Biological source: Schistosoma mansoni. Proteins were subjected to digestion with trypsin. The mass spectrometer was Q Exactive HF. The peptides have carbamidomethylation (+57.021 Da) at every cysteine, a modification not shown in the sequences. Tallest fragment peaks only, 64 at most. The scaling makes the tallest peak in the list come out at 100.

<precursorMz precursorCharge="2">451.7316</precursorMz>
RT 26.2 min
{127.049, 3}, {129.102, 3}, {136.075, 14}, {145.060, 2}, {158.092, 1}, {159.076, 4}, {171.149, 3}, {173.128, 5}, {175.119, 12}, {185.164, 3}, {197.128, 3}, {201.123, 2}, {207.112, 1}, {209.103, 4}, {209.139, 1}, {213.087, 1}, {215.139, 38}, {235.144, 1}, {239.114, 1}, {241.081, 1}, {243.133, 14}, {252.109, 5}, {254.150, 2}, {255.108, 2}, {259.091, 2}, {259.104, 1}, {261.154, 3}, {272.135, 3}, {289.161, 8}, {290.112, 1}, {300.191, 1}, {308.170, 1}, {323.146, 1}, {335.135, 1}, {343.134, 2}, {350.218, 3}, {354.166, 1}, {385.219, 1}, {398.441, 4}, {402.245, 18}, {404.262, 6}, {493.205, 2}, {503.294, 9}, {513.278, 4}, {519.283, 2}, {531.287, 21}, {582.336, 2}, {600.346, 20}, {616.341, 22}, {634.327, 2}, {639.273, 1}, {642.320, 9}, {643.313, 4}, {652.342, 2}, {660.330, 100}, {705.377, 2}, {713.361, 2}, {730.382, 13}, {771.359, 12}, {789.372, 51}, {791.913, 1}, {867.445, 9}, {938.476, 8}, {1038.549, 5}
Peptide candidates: {"LEEELNR": "99%"}
Modifications: none | Molecular formula: C37H63N11O15 | Share of listed intensity explained: 61% | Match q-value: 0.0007 | Protein match: Putative alpha-actinin (G4VBW4) | Protein positions: 673-679 | Species: Schistosoma mansoni | Order taken from the database: none
Peak identities:
y5	660.330
y6	789.372
a2	215.139
y4	531.287
y3	402.245
b2	243.133
y1	175.119
y6-H2O	771.359
y5-H2O	642.320
y2	289.161
y4-H2O	513.278
y2-NH3	272.135
int EE	259.091
y3-NH3	385.219
b3-H2O	354.166
int EE-H2O	241.081
y1-NH3	158.092
Probable second peptide in the scan: ASGNYATVVAHNPDTKR [z=4] - b2 159.076, y3 404.262, b5 493.205, y5 616.341, y6 730.382, y7 867.445, y8 938.476